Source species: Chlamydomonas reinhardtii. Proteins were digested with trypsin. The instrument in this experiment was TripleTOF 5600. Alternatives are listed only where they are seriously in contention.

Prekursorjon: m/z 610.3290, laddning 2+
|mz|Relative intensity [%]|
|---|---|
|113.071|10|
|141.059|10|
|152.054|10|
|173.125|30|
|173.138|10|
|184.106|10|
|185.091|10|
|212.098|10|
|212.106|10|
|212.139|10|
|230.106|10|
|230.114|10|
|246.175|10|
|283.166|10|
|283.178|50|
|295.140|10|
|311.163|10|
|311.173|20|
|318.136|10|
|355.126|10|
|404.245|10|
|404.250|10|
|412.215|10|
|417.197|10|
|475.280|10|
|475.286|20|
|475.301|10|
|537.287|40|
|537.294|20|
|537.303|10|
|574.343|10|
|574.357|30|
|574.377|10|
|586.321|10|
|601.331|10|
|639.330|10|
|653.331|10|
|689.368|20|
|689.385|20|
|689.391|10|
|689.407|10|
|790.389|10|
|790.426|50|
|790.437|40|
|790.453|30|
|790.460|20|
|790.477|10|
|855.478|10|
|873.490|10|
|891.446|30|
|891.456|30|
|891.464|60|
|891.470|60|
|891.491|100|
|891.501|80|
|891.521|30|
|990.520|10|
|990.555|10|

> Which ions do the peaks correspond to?
404.250 (y4), 475.286 (y5), 574.357 (y6), 689.385 (y7), 790.426 (y8), 891.470 (y9), 990.555 (y10), 230.114 (b3), 537.294 (y11-H2O(2+)), 212.106 (b3-H2O), 311.173 (b4-H2O), 412.215 (b5-H2O), 601.331 (p-H2O(2+)), 417.197 (internal VTTD)

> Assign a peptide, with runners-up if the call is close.
AGTVTTDVAGTVK, secure, 99%

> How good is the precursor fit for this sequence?
The m/z calculates to 610.3301, so the error is -1.7 ppm.